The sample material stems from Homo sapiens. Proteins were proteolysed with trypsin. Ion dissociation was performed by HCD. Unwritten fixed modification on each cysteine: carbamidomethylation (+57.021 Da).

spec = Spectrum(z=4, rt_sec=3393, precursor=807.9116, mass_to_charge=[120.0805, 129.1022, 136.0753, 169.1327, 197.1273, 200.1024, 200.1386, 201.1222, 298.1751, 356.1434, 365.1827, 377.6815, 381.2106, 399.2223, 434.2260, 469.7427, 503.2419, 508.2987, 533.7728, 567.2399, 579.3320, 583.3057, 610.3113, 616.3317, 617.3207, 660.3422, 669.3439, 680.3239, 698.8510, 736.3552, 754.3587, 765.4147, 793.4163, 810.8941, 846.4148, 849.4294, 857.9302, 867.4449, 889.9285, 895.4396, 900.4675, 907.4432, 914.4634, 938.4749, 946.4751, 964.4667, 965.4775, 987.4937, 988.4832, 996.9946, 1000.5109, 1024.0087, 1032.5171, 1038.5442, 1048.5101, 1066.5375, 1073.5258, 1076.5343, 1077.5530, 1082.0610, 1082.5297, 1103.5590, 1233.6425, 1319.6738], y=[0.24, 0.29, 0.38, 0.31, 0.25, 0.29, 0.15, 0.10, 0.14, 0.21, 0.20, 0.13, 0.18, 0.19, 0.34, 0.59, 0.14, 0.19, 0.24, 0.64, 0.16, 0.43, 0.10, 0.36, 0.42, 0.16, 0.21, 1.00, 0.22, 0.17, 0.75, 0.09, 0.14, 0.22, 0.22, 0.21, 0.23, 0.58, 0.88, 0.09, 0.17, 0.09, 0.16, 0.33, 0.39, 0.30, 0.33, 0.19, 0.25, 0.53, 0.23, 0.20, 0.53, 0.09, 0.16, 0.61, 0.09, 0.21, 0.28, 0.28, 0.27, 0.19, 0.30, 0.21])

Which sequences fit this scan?
PVTTPEEIAQVATISANGDKEIGNIISDAM[Oxidation]K [almost certain]

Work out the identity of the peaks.
y1-H2O+ (129.1022) | a2+ (169.1327) | b2+ (197.1273) | internal AQ (200.1024) | internal VT (201.1222) | b3+ (298.1751) | internal PEE (356.1434) | y3+ (365.1827) | b4-H2O+ (381.2106) | b4+ (399.2223) | y5-CH4SO+ (503.2419) | y5+ (567.2399) | y6-CH4SO+ (616.3317) | y6+ (680.3239) | b7-H2O+ (736.3552) | b7+ (754.3587) | y7+ (793.4163) | y15++ (810.8941) | y16++ (846.4148) | b8-H2O+ (849.4294) | y17-CH4SO++ (857.9302) | b8+ (867.4449) | y17++ (889.9285) | y8+ (907.4432) | b9+ (938.4749) | y18++ (946.4751) | y9+ (964.4667) | y9+ 13C (965.4775) | y19-NH3++ (988.4832) | y19++ (996.9946) | y20-CH4SO++ (1000.5109) | y20-NH3++ (1024.0087) | y20++ (1032.5171) | a10+ (1038.5442) | b10-H2O+ (1048.5101) | b10+ (1066.5375) | y21-NH3++ (1073.5258) | b21++ (1076.5343) | y10+ (1077.5530) | y21++ (1082.0610) | b13-H2O+ (1319.6738)